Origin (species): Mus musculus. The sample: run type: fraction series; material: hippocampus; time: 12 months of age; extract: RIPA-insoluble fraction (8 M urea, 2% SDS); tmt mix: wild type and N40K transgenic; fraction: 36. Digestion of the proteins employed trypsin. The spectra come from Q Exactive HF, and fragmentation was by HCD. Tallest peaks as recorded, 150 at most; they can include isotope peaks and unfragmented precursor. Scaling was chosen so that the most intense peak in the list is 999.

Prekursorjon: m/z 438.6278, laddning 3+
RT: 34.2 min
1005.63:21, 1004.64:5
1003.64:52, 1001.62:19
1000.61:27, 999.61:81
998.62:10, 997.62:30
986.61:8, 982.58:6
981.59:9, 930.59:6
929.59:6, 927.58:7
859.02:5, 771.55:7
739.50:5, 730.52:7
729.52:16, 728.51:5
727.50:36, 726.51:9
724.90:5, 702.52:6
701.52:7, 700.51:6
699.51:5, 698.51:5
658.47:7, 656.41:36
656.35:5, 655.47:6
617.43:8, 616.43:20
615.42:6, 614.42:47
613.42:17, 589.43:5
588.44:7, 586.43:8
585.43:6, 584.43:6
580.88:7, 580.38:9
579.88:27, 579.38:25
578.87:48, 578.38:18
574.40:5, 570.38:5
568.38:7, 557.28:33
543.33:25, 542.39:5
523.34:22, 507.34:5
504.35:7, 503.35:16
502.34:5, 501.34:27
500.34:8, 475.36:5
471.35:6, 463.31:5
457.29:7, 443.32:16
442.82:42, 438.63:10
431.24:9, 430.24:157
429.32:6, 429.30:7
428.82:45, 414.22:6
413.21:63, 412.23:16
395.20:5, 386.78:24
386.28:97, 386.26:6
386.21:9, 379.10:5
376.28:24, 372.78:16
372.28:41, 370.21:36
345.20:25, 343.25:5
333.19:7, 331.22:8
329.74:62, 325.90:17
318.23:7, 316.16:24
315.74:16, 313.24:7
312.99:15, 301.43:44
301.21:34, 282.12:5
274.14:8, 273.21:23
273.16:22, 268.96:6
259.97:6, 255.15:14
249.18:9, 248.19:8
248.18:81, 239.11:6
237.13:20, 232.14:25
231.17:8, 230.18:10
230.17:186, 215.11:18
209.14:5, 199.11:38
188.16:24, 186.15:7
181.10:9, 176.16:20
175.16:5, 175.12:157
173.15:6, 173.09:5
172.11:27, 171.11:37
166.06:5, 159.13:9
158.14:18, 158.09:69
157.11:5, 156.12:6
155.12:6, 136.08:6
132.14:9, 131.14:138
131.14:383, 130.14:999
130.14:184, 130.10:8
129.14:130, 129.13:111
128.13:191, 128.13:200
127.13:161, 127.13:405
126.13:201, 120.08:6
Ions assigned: 126.13 (reporter), 127.13 (reporter), 127.13 (reporter), 128.13 (reporter), 128.13 (reporter), 129.13 (reporter), 129.14 (reporter), 130.14 (reporter), 130.14 (reporter), 131.14 (reporter), 131.14 (reporter), 132.14 (reporter iso1), 157.11 (y1-H2O), 158.09 (y1-NH3), 175.12 (y1), 215.11 (y2-NH3), 230.17 (tag ion), 231.17 (tag ion iso1), 232.14 (y2), 273.21 (a1), 301.21 (b1), 316.16 (y3-NH3), 329.74 (b2++), 333.19 (y3), 386.28 (b3++), 386.78 (b3++ iso1), 412.23 (y4-H2O), 413.21 (y4-NH3), 414.22 (y4-NH3 iso1), 430.24 (y4), 431.24 (y4 iso1), 438.63 (parent+++), 442.82 (b4++), 443.32 (b4++ iso1), 507.34 (y7++), 543.33 (y5), 570.38 (b7++), 584.43 (K(+229.16)LI internal), 656.41 (y6), 658.47 (b2), 771.55 (b3)
Candidate: (+229.16)-AK(+229.16)LIPTGR
Match confidence: 0.99
Modifications: a TMT 6/10/11-plex tag on the N-terminus and a TMT 6/10/11-plex tag on K2 | Calculated monoisotopic mass: 1312.8597 Da | Precursor error: +1.5 ppm | Matched intensity: 73% | Cleavages seen: 7 of 7 | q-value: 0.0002 | From protein: Disks large homolog 3 (Dlg3, P70175) | Residues: 73-80 | Neutral mass: 1312.862 Da | Order taken from the database: none